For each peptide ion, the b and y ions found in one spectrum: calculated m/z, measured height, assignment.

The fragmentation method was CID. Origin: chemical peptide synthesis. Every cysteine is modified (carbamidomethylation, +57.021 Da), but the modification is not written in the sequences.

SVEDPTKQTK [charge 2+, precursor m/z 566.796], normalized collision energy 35
187.108 21 b2
248.160 5 y2
316.150 4 b3
351.711 20 y6++
376.219 7 y3
409.224 19 y7++
431.177 19 b4
443.219 2 b8++
473.746 48 y8++
493.743 2 b9++
504.314 5 y4
523.280 11 y9++
528.230 3 b5
605.362 5 y5
629.278 2 b6
702.414 100 y6
757.373 5 b7
817.441 37 y7
885.431 8 b8
946.484 38 y8
986.479 10 b9

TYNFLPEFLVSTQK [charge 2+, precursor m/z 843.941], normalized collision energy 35
265.118 1 b2
376.219 2 y3
379.161 3 b3
463.251 8 y4
526.230 7 b4
562.320 3 y5
639.314 20 b5
675.404 2 y6
711.885 1 y12++
822.472 2 y7
1012.477 1 b8
1048.567 100 y9
1125.562 2 b9
1161.651 16 y10
1224.630 5 b10
1308.720 4 y11
1311.662 1 b11
1422.763 4 y12

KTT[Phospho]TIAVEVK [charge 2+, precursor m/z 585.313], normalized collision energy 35
230.150 13 b2
246.181 72 y2
273.168 3 y5++
313.151 17 b5++
348.670 3 b6++
375.224 20 y3
380.234 4 y7++
398.204 2 b7++
411.164 26 b3
462.726 13 b8++
470.741 10 y8++
474.292 16 y4
512.212 16 b4
521.265 28 y9++
545.329 60 y5
625.296 9 b5
658.413 29 y6
696.333 15 b6
759.461 100 y7
795.401 34 b7
924.444 72 b8
940.475 8 y8
1023.512 25 b9
1041.523 22 y9

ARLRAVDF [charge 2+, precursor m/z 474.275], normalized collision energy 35
166.086 3 y1
228.146 1 b2
249.169 2 b4++
281.113 3 y2
284.688 1 b5++
334.222 4 b6++
391.735 100 b7++
451.219 1 y4
720.404 3 y6
782.463 1 b7